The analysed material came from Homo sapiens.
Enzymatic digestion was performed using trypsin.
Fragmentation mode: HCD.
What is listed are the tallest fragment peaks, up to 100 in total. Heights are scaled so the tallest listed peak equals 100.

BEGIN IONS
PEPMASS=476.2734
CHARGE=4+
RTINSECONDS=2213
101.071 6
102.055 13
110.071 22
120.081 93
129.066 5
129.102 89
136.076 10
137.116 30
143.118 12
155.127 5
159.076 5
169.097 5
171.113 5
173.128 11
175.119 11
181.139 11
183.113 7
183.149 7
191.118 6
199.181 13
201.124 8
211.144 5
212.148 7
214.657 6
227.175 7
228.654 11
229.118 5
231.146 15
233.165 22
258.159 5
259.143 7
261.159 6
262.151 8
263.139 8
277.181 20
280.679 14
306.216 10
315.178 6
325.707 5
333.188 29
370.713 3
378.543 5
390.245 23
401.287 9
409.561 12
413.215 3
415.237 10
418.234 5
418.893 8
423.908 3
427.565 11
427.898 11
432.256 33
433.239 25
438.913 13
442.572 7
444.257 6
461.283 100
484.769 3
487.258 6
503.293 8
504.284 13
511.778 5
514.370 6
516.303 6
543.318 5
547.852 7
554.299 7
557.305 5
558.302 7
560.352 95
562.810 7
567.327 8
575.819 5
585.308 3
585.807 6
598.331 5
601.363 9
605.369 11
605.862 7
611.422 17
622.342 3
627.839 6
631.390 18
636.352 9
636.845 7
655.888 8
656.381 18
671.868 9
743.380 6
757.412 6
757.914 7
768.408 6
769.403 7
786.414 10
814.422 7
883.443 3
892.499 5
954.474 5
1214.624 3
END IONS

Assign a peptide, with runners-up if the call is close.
{"KFLDAGHKLNFAVASRK": "99%"}

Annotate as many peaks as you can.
[(461.283, "y4"), (560.352, "y5"), (120.081, "imm. F"), (129.102, "y1-18"), (390.245, "y3"), (110.071, "imm. H"), (631.390, "y6"), (231.146, "y4^2"), (280.679, "y5^2"), (504.284, "b4"), (671.868, "b12^2"), (636.352, "b11^2"), (503.293, "y9^2"), (259.143, "b2-17"), (558.302, "b5-17"), (769.403, "b7"), (554.299, "b10-17^2"), (562.810, "b10^2"), (757.914, "y14^2 13C"), (315.178, "int ASR"), (487.258, "b4-17"), (627.839, "b11-17^2"), (757.412, "y14^2"), (444.257, "y4-17"), (543.318, "y5-17"), (892.499, "y8"), (258.159, "b2-18"), (557.305, "b5-18")]

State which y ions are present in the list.
y3, y4, y5, y6, y8, y9 and y14.

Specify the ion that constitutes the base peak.
m/z 461.283 is identified as y4, representing the last 4 residues (ASRK), charge 1+.

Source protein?
Protein disulfide-isomerase A3 (PDIA3, P30101), residues 289 to 305.